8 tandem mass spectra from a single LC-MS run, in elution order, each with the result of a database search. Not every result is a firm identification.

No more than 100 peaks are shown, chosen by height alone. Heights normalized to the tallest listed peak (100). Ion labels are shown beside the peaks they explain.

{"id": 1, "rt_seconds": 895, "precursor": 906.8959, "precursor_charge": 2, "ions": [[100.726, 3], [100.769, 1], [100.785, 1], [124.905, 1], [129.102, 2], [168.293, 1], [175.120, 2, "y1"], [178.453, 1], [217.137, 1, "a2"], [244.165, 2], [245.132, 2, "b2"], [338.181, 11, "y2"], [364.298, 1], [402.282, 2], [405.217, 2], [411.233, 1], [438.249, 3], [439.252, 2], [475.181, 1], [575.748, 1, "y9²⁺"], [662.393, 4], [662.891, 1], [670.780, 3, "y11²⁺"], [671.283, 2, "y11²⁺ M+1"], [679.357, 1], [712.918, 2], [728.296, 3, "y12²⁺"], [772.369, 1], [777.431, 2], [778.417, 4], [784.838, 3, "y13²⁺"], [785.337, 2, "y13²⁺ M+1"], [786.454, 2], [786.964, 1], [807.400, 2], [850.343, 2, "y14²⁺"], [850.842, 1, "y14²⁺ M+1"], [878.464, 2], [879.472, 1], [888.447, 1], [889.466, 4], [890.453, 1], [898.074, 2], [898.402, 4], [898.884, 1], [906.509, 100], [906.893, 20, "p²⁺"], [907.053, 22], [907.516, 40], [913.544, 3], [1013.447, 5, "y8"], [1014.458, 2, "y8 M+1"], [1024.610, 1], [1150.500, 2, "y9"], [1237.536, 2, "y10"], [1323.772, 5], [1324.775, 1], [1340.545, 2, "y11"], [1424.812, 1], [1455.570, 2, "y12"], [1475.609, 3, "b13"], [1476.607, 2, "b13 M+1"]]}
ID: IMIDCSHGNSC[Propionamide]KDYR, moderate

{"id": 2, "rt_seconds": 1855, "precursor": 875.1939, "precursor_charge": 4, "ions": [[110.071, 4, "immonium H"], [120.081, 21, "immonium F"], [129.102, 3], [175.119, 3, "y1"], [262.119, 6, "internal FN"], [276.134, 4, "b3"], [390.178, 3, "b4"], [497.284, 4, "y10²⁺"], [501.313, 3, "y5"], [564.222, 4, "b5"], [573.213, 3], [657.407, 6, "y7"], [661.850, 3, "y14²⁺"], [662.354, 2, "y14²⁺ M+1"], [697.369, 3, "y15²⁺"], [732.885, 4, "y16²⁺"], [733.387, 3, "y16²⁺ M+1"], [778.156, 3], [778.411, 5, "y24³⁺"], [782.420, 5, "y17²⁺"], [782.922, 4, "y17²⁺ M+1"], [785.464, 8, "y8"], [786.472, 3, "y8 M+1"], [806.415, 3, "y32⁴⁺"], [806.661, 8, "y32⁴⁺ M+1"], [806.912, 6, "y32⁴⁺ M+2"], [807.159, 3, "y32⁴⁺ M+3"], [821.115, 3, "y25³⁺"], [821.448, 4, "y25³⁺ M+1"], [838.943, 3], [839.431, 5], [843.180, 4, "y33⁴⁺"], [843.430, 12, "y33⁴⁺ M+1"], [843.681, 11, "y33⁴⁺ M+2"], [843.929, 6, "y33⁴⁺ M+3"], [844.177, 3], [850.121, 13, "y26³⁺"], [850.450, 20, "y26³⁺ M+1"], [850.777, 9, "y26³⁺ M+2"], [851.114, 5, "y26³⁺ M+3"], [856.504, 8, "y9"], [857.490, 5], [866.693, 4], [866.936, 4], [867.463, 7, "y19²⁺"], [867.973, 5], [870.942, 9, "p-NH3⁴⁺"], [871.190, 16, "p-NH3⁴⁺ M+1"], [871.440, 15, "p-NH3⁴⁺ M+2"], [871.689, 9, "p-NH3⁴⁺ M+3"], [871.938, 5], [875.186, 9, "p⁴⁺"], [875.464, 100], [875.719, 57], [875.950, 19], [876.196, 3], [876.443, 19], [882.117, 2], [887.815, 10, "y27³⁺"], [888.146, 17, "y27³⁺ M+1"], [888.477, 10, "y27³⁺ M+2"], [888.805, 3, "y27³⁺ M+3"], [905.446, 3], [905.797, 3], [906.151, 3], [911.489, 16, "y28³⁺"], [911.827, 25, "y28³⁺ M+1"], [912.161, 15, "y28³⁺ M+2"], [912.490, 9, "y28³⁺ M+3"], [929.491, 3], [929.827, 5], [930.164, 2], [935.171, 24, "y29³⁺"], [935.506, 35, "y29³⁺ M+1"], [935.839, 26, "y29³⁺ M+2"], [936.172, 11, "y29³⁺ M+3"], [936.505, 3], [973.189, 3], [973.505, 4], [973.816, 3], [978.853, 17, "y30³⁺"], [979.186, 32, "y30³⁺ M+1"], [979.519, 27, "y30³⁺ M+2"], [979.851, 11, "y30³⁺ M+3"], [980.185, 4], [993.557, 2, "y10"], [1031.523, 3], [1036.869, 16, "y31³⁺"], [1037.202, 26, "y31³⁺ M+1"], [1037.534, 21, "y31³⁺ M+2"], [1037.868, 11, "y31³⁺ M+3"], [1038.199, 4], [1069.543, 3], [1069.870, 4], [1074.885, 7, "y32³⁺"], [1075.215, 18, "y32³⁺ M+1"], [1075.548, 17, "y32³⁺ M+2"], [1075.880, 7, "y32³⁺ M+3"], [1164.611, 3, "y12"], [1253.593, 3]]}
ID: GAFNC[Propionamide]MAALSQEARDKGIVAASAGNHAQGVALAAR, high
Modified residues: propionamide on C5; Error: +1.4 ppm

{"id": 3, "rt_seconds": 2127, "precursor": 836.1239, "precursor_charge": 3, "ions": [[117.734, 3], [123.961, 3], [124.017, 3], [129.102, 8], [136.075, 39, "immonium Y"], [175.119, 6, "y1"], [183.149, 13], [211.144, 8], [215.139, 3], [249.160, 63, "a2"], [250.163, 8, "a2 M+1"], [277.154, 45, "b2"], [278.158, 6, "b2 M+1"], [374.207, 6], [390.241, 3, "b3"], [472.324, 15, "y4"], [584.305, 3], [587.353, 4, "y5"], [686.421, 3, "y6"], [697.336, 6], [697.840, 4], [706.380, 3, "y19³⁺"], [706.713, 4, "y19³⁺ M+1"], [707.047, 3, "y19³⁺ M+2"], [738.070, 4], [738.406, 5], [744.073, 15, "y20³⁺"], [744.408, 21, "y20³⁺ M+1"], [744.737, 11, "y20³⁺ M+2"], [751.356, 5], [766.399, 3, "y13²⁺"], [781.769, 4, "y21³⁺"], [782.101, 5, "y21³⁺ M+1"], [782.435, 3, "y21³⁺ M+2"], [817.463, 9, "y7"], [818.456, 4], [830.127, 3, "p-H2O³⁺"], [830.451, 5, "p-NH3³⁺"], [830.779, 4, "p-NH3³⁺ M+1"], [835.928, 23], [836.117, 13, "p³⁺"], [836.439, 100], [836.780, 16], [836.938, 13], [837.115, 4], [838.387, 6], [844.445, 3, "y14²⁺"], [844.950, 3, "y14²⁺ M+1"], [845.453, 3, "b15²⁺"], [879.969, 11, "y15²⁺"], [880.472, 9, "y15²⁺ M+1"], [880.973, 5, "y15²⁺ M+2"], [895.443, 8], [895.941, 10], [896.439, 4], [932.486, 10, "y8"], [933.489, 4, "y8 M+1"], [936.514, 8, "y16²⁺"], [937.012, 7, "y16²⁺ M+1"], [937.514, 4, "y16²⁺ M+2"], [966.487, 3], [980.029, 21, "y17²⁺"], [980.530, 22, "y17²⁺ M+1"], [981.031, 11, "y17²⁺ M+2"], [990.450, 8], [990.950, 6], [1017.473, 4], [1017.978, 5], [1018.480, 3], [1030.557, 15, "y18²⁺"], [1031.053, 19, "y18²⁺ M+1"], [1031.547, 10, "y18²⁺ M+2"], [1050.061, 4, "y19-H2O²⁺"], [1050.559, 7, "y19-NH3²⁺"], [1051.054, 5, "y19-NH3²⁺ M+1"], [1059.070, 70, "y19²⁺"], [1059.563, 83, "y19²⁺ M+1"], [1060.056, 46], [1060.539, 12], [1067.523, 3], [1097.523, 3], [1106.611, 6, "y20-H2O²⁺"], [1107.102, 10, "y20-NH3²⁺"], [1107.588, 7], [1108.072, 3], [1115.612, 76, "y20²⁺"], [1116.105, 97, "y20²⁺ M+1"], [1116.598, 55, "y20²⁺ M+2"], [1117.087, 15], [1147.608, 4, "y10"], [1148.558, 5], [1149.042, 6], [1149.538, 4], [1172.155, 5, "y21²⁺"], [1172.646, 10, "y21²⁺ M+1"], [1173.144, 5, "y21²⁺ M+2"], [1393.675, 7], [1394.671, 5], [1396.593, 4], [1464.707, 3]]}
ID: YLLGTSIARPC[Propionamide]ISKDMVDLAIR, moderate

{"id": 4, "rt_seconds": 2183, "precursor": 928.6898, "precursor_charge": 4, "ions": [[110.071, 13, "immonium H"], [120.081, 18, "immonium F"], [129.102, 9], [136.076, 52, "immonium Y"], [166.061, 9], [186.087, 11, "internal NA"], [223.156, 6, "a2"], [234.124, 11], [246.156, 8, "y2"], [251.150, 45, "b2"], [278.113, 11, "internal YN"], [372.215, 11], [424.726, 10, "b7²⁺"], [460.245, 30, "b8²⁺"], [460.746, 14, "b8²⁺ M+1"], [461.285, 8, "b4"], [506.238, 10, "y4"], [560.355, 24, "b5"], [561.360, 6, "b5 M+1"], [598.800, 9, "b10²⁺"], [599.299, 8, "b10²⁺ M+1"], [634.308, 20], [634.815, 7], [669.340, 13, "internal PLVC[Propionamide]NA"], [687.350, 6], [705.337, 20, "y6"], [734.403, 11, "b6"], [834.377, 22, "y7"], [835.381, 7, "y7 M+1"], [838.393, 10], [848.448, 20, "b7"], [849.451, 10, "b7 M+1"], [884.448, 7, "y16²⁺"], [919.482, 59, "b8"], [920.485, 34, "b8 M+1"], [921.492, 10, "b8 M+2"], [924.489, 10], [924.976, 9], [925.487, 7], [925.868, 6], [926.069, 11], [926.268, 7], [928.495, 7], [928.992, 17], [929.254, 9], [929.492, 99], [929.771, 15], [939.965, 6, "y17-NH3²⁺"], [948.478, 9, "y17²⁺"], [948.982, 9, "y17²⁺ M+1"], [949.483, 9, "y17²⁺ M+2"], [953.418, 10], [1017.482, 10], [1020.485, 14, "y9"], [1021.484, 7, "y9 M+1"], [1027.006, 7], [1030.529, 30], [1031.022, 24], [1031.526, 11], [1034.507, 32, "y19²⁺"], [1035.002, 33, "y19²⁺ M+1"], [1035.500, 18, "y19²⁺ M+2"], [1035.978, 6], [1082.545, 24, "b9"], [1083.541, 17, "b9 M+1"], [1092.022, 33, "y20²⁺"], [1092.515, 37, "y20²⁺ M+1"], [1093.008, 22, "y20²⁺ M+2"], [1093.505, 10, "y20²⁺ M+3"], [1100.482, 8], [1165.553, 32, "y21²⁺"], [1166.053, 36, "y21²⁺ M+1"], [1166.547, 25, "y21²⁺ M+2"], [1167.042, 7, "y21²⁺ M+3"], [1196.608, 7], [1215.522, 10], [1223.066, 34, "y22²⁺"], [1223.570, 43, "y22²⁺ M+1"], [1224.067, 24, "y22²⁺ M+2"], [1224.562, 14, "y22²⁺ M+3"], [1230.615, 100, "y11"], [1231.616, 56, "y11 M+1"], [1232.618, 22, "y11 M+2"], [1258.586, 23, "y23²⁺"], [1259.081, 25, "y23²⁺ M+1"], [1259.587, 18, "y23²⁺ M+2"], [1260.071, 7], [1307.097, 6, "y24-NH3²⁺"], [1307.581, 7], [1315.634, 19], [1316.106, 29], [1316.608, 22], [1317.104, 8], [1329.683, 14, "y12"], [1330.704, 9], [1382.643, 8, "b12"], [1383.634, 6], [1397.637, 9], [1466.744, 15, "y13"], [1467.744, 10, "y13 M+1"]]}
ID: LHPLVC[Propionamide]NAYNADFDGDQMAVHVPLSVEAQMEAR, high
Modified residues: propionamide on C6; Error: +0.6 ppm

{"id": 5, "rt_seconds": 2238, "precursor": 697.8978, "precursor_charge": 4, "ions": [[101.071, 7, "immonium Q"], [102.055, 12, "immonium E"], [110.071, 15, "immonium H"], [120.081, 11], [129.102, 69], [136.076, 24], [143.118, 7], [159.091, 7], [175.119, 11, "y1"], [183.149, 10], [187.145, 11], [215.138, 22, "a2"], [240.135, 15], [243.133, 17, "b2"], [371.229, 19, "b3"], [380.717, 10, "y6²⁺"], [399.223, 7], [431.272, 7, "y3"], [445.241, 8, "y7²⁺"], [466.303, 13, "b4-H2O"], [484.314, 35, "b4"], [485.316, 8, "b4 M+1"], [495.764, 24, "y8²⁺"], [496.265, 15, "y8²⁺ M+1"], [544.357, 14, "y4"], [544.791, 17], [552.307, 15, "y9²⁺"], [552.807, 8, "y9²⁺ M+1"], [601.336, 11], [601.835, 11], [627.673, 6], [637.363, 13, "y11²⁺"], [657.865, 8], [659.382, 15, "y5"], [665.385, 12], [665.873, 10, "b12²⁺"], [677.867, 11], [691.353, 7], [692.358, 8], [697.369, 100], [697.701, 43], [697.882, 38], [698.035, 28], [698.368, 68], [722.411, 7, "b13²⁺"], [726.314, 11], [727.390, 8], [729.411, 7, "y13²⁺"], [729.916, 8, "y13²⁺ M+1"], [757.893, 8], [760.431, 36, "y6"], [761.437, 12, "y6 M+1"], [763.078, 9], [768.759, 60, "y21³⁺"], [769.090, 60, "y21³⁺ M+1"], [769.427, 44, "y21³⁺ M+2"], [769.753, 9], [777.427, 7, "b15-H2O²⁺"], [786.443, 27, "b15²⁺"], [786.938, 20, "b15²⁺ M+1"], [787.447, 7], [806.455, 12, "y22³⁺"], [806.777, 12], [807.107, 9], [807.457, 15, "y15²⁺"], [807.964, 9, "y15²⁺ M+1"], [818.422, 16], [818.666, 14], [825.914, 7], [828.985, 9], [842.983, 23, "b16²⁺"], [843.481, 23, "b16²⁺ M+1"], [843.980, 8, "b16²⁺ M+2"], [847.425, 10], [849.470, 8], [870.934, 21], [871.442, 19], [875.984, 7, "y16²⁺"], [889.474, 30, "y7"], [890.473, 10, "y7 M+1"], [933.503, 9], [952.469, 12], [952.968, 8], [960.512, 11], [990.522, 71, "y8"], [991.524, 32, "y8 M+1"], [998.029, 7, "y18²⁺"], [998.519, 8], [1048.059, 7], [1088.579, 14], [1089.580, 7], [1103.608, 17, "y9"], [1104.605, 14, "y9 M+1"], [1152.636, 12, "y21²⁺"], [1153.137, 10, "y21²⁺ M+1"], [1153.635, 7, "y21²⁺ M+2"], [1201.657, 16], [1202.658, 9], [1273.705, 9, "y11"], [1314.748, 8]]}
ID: IEKLPLVDEHGVLAGLITETDIQKR isolated at M+1, very high
Modified residues: none

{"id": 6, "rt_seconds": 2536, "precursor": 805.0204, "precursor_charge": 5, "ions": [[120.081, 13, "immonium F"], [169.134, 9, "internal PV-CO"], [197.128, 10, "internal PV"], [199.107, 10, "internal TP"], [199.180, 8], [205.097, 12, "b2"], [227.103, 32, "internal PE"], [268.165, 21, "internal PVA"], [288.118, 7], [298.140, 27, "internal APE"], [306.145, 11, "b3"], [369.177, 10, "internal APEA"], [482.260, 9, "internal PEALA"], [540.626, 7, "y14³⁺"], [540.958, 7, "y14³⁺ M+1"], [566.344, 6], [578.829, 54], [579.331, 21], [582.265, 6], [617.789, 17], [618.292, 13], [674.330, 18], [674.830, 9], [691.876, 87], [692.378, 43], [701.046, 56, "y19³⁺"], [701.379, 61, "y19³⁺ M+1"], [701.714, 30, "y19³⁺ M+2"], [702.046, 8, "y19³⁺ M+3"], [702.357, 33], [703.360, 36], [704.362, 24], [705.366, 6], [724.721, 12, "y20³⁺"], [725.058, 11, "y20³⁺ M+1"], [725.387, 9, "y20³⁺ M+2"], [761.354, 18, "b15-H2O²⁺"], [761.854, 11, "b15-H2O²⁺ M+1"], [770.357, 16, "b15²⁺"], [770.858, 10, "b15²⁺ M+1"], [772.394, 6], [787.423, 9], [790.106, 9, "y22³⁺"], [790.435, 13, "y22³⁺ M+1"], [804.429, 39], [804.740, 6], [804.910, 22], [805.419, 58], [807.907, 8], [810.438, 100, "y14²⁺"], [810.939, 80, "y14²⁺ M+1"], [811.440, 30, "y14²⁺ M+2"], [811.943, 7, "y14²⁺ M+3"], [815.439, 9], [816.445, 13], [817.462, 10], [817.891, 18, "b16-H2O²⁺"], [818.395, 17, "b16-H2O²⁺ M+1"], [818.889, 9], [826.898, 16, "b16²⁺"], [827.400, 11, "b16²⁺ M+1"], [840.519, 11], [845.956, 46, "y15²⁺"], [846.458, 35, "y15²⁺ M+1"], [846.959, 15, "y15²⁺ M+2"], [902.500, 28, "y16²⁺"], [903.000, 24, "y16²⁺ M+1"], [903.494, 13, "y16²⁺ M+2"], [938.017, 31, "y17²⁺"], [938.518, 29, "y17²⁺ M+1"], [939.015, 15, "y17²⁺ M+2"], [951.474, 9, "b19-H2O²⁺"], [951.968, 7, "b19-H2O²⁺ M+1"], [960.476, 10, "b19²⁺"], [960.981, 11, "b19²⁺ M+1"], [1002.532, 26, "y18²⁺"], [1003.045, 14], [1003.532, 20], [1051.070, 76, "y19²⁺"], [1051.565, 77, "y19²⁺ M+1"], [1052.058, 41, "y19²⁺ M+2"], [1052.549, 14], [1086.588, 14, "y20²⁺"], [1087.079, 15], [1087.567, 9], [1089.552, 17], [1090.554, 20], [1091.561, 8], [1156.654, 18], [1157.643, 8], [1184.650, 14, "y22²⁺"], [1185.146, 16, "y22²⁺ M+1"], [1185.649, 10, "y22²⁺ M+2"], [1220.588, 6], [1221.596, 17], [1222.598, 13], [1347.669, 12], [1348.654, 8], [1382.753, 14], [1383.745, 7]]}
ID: FGTPGNESLEHVEAALPVAPEALAPIIREHASMPEALR isolated at M+1, high
Modified residues: none

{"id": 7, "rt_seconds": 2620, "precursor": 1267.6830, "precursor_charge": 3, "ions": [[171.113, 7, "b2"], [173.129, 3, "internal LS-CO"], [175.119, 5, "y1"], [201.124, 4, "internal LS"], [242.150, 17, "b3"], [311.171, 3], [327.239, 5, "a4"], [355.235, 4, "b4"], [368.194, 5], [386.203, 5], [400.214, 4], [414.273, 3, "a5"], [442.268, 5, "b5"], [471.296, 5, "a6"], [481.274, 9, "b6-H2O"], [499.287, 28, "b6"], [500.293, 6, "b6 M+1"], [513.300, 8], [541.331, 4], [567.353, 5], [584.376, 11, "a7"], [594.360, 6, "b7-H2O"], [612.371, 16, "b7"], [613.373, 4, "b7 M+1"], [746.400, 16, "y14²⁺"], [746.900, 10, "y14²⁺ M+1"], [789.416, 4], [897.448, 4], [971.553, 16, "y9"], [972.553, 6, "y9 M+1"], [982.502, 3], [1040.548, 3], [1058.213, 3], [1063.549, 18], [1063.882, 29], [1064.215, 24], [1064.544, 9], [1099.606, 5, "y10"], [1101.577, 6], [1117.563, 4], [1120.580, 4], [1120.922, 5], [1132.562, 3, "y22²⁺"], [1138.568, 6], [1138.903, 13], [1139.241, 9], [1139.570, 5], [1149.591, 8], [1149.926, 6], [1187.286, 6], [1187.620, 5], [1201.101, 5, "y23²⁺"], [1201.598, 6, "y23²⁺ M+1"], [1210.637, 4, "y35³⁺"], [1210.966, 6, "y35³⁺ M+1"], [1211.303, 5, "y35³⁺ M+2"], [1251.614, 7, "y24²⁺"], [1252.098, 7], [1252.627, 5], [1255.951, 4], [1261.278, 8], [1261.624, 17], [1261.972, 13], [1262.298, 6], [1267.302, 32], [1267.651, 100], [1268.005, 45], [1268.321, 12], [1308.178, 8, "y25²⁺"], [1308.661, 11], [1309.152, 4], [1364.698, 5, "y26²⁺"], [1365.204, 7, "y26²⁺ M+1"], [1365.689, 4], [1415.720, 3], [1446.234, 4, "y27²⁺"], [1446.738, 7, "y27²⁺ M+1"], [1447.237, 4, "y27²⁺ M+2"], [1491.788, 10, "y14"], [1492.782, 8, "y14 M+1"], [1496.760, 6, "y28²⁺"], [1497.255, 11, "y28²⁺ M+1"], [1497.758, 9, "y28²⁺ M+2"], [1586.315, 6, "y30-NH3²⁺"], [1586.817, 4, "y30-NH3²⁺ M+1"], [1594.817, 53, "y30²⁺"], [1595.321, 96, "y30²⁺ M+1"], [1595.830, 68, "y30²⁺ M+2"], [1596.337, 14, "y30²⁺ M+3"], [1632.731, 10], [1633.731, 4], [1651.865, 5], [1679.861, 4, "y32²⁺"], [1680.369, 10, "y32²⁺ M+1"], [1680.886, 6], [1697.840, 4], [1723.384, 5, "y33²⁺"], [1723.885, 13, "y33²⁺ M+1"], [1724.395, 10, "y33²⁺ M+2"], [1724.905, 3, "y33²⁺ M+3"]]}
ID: VAALSGLPVTYILTHDSVAVGEDGPTHQPVETISGLR isolated at M+1, high
Modified residues: none

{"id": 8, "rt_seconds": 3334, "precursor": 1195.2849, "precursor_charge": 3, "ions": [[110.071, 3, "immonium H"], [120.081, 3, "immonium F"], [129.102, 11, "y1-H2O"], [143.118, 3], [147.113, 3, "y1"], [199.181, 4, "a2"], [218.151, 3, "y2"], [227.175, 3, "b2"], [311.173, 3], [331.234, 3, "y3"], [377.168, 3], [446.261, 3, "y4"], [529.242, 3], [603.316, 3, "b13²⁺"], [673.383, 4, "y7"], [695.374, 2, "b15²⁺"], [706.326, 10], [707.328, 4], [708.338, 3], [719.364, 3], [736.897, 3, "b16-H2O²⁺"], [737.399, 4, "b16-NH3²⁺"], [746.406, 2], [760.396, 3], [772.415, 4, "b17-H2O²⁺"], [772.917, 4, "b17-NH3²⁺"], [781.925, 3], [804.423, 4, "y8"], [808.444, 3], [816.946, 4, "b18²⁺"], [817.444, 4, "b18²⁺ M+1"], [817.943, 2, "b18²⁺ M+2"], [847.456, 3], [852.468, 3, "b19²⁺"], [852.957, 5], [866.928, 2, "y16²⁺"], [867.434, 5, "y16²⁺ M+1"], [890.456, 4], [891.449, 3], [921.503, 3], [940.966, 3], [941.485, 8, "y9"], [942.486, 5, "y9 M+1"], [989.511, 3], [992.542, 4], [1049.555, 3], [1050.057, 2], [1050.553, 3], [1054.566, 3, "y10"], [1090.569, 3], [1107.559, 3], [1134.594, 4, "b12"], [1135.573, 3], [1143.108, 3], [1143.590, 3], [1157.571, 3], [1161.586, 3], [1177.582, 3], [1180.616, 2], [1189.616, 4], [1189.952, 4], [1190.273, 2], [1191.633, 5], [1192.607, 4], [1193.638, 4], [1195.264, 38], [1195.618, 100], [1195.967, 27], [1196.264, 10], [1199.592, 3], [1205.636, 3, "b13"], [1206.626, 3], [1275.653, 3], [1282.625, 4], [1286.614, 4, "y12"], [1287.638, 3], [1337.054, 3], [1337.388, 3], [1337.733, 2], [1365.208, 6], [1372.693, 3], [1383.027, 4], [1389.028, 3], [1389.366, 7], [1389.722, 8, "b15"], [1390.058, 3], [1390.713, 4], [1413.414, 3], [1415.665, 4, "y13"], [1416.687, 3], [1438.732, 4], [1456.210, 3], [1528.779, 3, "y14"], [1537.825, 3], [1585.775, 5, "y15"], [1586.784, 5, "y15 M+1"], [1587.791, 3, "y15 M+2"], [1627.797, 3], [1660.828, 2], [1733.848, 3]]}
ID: IIAETGAGQHGVALATAAAFFGLECEIHMGAVDIAK isolated at M+1, high
Modified residues: none

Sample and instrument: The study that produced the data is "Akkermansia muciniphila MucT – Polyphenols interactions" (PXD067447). This sample is of Akkermansia muciniphila ATCC BAA-835 origin. Recorded for this sample: strain: MucT (ATCC BAA-835); material: cells; medium: basal medium; treatment: vehicle control; time: 12 h. The digesting enzyme was trypsin. Spectra from Orbitrap Exploris 480, fragmentation method HCD.